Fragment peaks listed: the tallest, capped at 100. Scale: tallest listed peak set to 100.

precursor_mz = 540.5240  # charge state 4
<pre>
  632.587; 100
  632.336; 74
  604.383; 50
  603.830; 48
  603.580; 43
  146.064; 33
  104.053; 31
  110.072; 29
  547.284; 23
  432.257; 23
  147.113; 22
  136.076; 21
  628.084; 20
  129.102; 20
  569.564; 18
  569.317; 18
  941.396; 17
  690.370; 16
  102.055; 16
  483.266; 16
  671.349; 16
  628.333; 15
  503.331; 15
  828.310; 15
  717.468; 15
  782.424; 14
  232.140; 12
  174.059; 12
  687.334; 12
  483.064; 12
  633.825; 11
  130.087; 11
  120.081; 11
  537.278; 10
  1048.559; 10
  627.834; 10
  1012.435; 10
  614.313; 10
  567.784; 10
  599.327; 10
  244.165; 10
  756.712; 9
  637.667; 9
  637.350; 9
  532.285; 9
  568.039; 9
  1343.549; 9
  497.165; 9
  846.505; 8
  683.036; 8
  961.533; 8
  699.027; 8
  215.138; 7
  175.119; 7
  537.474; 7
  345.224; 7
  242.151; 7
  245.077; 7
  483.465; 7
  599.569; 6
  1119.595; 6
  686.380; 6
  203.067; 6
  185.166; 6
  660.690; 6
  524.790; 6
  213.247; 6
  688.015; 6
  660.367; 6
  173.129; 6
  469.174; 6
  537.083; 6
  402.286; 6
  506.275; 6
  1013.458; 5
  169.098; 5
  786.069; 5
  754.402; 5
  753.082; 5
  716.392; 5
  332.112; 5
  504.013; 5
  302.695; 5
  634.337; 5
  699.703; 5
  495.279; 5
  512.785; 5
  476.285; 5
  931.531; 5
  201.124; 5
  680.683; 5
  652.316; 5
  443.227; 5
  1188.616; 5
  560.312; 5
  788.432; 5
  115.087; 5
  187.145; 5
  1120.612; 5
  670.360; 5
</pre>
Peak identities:
ion	m/z
y1	147.113
y3	402.286
y4	503.331
y5	604.383
y5++	302.695
y6	717.468
y7	846.505
y8	961.533
y9	1048.559
y9++	524.790
y10	1119.595
y10++	560.312
y14++	782.424
y18+++	687.334
y1-H2O	129.102
y1-NH3	130.087
imm E	102.055
imm H	110.072
imm Y	136.076
Candidates:
1. VN[+0.9840]DEHPAYLASDEITTVRK (prob. 0.75)
2. VNDEHPAYLASDEITTVRK picked at isotope +1 (prob. 0.20)
Either deamidation, or the instrument picked a heavier isotope.

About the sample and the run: Sample from Mus musculus. The sample: strain: C57BL/10J; extract: SDS lysate, MED FASP LysC and trypsin digest. Peptides were generated by digestion with trypsin. Acquisition details: instrument Q Exactive HF, fragmentation HCD.